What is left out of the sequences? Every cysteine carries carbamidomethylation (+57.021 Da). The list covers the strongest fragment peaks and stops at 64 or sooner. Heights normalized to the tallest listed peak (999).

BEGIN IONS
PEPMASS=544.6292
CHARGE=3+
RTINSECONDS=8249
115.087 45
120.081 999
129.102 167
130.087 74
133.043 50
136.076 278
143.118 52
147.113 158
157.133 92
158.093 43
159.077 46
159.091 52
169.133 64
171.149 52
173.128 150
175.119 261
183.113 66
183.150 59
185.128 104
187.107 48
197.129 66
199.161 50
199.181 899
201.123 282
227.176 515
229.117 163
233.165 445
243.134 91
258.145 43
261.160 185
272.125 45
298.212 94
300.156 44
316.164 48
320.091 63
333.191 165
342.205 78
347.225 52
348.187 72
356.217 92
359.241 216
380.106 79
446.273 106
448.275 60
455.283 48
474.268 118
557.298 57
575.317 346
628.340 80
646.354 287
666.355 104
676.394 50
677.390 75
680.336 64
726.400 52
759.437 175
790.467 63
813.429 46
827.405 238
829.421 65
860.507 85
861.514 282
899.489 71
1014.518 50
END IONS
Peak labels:
| m/z | ion |
|---|---|
| 175.119 | y_1 +R |
| 359.241 | y_3 +IA |
| 474.268 | y_4 +D |
| 575.317 | y_5 +T |
| 646.354 | y_6 +A |
| 759.437 | y_7 +L |
| 227.176 | b_2 +LL |
| 356.217 | b_3 +E |
| 455.283 | b_4 +V |
| 726.400 | b_7 +VDG |
| 158.093 | y_1-NH3 |
| 628.340 | y_6-H2O |
| 1014.518 | y_10-CH4SO |
| 199.181 | a_2 |
| 272.125 | internal-VDG |
| 300.156 | internal-DIA |
| 320.091 | internal-DGM[Oxidation] |
| 342.205 | internal-LEV |
Sequence: LLEVVDGM[Oxidation]LATDIAR
Estimated confidence: 99%
Next best: -
Chemical formula: C70H122N18O24S
Backbone bonds with an ion: 10 of 14
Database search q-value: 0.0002
Residues the ladder does not order: V5-G7, I13-A14

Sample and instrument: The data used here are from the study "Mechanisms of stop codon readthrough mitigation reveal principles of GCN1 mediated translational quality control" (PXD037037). The study's record names Caenorhabditis elegans and Homo sapiens. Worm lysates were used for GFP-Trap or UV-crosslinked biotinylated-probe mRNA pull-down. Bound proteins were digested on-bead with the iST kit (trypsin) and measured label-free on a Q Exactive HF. Digested with trypsin. Instrument: Q Exactive HF (fragmentation by HCD).